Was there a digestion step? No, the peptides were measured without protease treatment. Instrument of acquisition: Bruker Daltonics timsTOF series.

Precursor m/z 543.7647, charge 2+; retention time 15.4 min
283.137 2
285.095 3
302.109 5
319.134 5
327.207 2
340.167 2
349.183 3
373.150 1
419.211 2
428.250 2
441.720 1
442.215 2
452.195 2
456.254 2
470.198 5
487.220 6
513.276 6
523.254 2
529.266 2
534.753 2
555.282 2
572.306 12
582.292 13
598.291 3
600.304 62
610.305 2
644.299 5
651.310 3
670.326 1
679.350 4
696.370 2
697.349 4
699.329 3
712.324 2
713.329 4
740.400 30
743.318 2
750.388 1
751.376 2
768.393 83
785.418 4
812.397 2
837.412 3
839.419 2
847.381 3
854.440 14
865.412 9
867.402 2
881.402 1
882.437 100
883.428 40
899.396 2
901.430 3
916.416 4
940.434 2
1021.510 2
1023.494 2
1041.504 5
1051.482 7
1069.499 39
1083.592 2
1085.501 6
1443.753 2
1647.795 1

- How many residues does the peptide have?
  Its length is 10 residues.

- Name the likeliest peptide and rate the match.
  {"AVREGSPANW": "firm"}

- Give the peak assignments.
  882.437: b9; 768.393: b8; 600.304: b6; 883.428: b9 isotope; 740.400: a8; 854.440: a9; 582.292: b6-H2O; 572.306: a6; 865.412: b9-NH3; 513.276: b5; 487.220: y4; 302.109: y2-NH3; 470.198: y4-NH3; 319.134: y2; 679.350: b7-H2O; 697.349: b7; 916.416: y8; 349.183: b7^2+; 456.254: b4; 327.207: b3; 534.753: prec-H2O^2+; 283.137: int(PAN); 751.376: b8-NH3; 428.250: a4; 899.396: y8-NH3; 340.167: b7-H2O^2+; 373.150: y3-NH3; 750.388: b8-H2O; 441.720: b9^2+

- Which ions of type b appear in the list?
  b3, b4, b5, b6, b7, b8 and b9.

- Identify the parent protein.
  Actin-like protein 6A (ACTL6A, O96019), residues 228 to 237.

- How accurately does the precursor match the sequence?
  m/z calculated: 543.7700. Resulting error: -9.7 ppm.